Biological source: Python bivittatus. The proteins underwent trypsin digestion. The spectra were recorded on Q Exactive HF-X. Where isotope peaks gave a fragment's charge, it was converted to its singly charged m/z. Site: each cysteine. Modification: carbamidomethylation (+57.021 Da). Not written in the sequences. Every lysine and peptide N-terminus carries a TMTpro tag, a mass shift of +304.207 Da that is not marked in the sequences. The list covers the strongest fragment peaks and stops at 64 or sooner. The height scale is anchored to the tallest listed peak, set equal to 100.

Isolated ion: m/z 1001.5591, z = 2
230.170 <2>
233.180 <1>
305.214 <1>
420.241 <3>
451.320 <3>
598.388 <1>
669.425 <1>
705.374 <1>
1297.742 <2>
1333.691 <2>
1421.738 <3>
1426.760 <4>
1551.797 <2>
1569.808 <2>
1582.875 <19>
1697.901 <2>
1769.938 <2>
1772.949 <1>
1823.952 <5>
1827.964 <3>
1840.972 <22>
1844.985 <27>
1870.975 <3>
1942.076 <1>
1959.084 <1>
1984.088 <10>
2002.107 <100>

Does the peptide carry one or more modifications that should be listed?
None to report.

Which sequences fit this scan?
1. DGVELTREEAFK | confident, 99%

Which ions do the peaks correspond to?
tag ion at 305.214 | b1 at 420.241 | y1 at 451.320 | y2 at 598.388 | y3 at 669.425 | b4 at 705.374 | y8 at 1297.742 | b9 at 1333.691 | b11 at 1551.797 | y11 at 1582.875 | parent at 2002.107